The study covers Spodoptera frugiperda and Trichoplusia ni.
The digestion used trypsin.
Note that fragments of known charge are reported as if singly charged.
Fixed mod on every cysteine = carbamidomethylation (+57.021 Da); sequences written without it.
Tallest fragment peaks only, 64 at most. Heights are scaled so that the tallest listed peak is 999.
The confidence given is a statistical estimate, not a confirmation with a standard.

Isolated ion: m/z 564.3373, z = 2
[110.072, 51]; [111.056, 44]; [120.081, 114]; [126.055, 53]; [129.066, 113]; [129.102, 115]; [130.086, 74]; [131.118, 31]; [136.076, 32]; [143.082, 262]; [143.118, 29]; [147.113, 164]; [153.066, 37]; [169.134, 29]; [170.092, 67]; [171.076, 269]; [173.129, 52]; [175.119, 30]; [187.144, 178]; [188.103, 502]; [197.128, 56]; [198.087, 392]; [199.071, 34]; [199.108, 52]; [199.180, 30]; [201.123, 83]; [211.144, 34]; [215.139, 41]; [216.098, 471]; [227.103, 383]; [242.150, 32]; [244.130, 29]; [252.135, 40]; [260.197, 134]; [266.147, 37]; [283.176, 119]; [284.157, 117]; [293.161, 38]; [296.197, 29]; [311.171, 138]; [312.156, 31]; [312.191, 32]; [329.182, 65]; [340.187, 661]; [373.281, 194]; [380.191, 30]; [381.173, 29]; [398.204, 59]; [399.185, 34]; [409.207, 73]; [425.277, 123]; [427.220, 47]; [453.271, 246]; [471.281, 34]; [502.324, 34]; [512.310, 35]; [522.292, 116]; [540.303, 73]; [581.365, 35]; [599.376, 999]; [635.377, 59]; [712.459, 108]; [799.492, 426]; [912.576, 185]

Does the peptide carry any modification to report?
No, there is none to report.

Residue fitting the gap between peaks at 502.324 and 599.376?
The match is proline (P): gap 97.052, residue mass 97.053.

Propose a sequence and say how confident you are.
NTISIPELLK
How sure: confident, 99%

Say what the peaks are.
129.102 = y1-H2O, 130.086 = y1-NH3, 147.113 = y1, 173.129 = internal IS-CO, 187.144 = internal TI-CO, 188.103 = a2, 197.128 = internal TI-H2O, 198.087 = b2-H2O, 199.071 = b2-NH3, 199.108 = internal PE-CO, 201.123 = internal IS, 211.144 = internal IP, 215.139 = internal TI, 216.098 = b2, 227.103 = internal PE, 260.197 = y2, 311.171 = b3-H2O, 312.156 = b3-NH3, 329.182 = b3, 340.187 = internal IPE, 373.281 = y3, 398.204 = b4-H2O, 399.185 = b4-NH3, 427.220 = internal SIPE, 453.271 = internal IPEL, 502.324 = y4, 581.365 = y5-H2O, 599.376 = y5, 712.459 = y6, 799.492 = y7, 912.576 = y8